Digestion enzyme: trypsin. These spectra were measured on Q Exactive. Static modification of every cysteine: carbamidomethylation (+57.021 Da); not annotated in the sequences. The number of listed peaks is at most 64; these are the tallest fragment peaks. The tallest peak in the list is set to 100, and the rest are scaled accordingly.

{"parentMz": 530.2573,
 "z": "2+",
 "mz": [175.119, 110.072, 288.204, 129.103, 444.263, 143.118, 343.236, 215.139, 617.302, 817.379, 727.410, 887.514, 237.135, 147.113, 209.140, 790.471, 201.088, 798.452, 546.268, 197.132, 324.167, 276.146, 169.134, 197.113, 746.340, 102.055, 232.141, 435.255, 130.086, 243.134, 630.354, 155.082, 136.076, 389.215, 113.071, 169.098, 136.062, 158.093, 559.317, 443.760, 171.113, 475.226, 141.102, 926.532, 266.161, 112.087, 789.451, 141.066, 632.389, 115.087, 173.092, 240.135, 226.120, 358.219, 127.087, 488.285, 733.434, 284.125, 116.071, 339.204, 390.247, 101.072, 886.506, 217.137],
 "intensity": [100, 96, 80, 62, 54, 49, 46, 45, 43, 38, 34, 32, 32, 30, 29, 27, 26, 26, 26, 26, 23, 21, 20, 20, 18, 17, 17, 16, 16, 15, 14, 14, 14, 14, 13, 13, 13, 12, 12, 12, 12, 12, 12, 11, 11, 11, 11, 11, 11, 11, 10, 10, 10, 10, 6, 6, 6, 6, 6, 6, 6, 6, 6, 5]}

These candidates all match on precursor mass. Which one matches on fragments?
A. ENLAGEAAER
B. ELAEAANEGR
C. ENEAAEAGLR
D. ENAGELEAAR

Option B.

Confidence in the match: firm, 99%
Assignments: 102.055 (a1); 112.087 (imm. R-NH3); 158.093 (y1-NH3); 175.119 (y1); 215.139 (a2); 232.141 (y2); 243.134 (b2); 475.226 (y4); 546.268 (y5); 617.302 (y6); 746.340 (y7); 817.379 (y8)